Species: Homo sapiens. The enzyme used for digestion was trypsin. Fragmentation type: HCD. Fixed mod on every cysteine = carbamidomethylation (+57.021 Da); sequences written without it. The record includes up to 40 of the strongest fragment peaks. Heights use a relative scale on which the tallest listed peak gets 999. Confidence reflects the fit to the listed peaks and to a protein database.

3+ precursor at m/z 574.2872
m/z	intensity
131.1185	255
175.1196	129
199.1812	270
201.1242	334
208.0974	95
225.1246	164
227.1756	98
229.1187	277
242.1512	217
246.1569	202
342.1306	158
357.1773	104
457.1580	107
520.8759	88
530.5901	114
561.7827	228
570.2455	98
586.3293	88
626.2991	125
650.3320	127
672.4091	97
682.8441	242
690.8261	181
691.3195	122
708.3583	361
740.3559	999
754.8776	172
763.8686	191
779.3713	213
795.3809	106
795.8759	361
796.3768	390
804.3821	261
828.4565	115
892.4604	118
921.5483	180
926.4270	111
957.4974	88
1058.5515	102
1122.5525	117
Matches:
- IQDLETELEKM[+15.9949]EAR: 99%
Mods: oxidation on M11
Molecular formula: C71H121N19O28S
Theoretical neutral mass: 1719.8349 Da
Share of listed intensity explained: 70%
Bond coverage: 10 of 13
From protein: Hyaluronan mediated motility receptor (HMMR, O75330)
Residues: 105-118
Protein's organism: Homo sapiens
Neutral mass: 1719.840 Da
Fragment ions: [(175.1196, "y1"), (201.1242, "int(DL-CO)"), (225.1246, "b2-NH3"), (229.1187, "int(DL)"), (242.1512, "b2"), (246.1569, "y2"), (357.1773, "b3"), (561.7827, "y9++"), (586.3293, "y5-CH4SO"), (626.2991, "y10++"), (650.3320, "y5"), (682.8441, "y11++"), (708.3583, "y12-CH4SO++"), (740.3559, "y12++"), (779.3713, "y6"), (795.3809, "y13-H2O++"), (795.8759, "y13-NH3++"), (796.3768, "y13-NH3++ isotope"), (804.3821, "y13++"), (828.4565, "y7-CH4SO"), (892.4604, "y7"), (957.4974, "y8-CH4SO"), (1058.5515, "y9-CH4SO"), (1122.5525, "y9")]